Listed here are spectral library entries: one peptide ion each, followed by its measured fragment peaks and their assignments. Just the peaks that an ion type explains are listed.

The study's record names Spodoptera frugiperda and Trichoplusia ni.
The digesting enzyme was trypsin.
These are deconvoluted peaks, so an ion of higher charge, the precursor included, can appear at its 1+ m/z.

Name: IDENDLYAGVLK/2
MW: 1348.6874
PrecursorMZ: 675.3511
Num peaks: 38
129.102 39 y1-H2O
130.086 20 y1-NH3
136.076 23 immonium Y
147.113 48 y1
201.123 81 a2
217.082 20 int(DE-CO)
226.082 17 int(EN-H2O)
228.134 21 int(AGV)
229.118 100 b2
230.077 10 int(ND)
235.107 8 int(YA)
242.186 12 y2-H2O
244.092 8 int(EN)
245.077 37 int(DE)
260.197 66 y2
292.129 16 int(YAG)
341.109 25 int(DEN-H2O)
341.219 10 int(AGVL)
343.161 19 int(NDL)
358.162 12 b3
359.120 22 int(DEN)
359.265 15 y3
391.201 13 int(YAGV)
405.212 8 int(LYAG)
416.287 72 y4
454.194 10 b4-H2O
455.181 8 b4-NH3
474.147 25 int(DEND)
487.324 84 y5
570.205 10 b5-NH3
587.231 14 b5
650.387 97 y6
763.470 46 y7
992.540 36 y9
1104.566 8 y10-NH3
1121.584 24 y10
1219.590 10 y11-NH3
1236.611 51 y11
Probability: 0.99

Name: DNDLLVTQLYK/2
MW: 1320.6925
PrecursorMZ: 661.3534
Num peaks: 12
129.103 68 y1-H2O
130.086 33 y1-NH3
136.076 100 immonium Y
147.113 73 y1
230.078 39 b2
310.174 37 y2
328.078 22 b3-NH3
329.182 15 int(VTQ)
345.104 90 b3
652.367 27 y5
751.433 35 y6
864.527 26 y7
Probability: 0.99

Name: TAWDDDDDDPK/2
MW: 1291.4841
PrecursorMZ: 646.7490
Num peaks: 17
129.102 27 y1-H2O
130.086 9 y1-NH3
145.097 52 a2
147.113 23 y1
159.091 72 immonium W
173.092 18 b2
226.155 15 y2-H2O
231.061 4 int(DD)
244.165 100 y2
302.113 4 int(WD)
346.087 5 int(DDD)
461.114 4 int(DDDD)
474.218 4 y4
589.245 5 y5
704.271 5 y6
819.299 6 y7
1120.396 6 y9
Probability: 0.99

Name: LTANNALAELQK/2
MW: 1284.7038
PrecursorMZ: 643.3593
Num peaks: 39
129.103 34 y1-H2O
130.087 24 y1-NH3
145.097 24 int(TA-CO)
147.113 39 y1
158.093 11 int(AN-CO)
173.092 19 int(TA)
185.129 11 int(AL)
186.088 26 int(AN)
187.144 88 a2
197.129 100 b2-H2O
201.086 14 int(AE)
215.139 55 b2
229.094 18 int(NN)
242.150 24 int(LQ)
257.161 25 y2-H2O
258.145 49 y2-NH3
268.166 29 b3-H2O
275.172 40 y2
287.135 11 int(TAN)
299.171 8 int(NAL)
300.130 31 int(ANN)
314.172 27 int(LAE)
371.166 14 int(ANNA)
385.208 9 int(ALAE)
388.256 50 y3
427.254 8 int(LAEL)
497.236 15 b5-NH3
499.287 8 y4-H2O
517.299 38 y4
568.273 12 b6-NH3
588.336 78 y5
701.420 65 y6
772.457 38 y7
886.500 26 y8
983.518 12 y9-NH3
1000.542 24 y9
1054.554 9 y10-NH3
1071.580 31 y10
1172.631 8 y11
Probability: 0.99

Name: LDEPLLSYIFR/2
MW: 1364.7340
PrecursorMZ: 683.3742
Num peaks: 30
120.081 20 immonium F
136.076 20 immonium Y
158.092 5 y1-NH3
175.119 29 y1
183.149 45 int(PL-CO)
201.124 39 a2
209.092 6 int(EP-H2O)
211.144 36 int(PL)
217.082 4 int(DE-CO)
227.102 8 int(EP)
229.119 59 b2
245.076 15 int(DE)
251.102 4 int(SY)
305.160 8 y2-NH3
322.187 10 y2
324.229 10 int(PLL)
342.131 5 int(DEP)
358.160 6 b3
364.188 5 int(LSY)
418.247 3 y3-NH3
435.274 9 y3
504.795 2 y8 2+
598.337 20 y4
685.368 84 y5
798.451 69 y6
911.537 33 y7
991.571 4 y8-NH3
1008.588 100 y8
1137.632 12 y9
1252.655 13 y10
Probability: 0.99